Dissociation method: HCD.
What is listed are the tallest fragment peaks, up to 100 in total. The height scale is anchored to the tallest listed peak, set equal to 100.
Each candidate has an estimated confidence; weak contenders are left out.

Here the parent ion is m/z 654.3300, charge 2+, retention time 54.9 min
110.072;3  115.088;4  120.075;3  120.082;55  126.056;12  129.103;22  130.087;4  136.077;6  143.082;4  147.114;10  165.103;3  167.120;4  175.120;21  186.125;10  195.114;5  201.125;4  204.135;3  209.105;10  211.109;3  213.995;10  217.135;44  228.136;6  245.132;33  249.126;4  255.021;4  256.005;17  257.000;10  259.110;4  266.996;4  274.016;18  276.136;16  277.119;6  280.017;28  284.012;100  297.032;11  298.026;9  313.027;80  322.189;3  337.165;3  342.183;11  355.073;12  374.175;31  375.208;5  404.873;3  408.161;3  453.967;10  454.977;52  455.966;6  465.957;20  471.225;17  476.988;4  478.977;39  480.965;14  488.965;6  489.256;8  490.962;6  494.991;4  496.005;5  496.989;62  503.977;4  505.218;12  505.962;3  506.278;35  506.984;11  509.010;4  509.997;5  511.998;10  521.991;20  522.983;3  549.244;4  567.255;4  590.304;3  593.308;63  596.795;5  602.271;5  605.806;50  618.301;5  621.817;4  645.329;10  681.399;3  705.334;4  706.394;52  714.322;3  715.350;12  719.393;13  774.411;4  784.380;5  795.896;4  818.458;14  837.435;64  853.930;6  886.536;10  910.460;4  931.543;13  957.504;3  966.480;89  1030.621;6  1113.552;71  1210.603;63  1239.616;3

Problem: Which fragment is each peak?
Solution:
m/z 175.12: y1
m/z 322.19: y2
m/z 506.28: y4
m/z 593.31: y5
m/z 706.39: y6
m/z 837.44: y7
m/z 966.48: y8
m/z 1113.55: y9
m/z 1210.60: y10
m/z 605.81: y10++
m/z 195.11: b2
m/z 342.18: b3
m/z 471.23: b4
m/z 602.27: b5
m/z 715.35: b6
m/z 489.26: y4-NH3
m/z 596.80: y10-H2O++
m/z 784.38: b7-H2O
m/z 167.12: a2
m/z 645.33: precursor-H2O++
m/z 374.18: PFE internal
m/z 408.16: FEM internal
m/z 505.22: PFEM internal
m/z 618.30: PFEML internal
m/z 705.33: PFEMLS internal
m/z 120.08: F immonium

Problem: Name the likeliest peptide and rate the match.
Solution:
  PPFEMLSPSFR: 0.99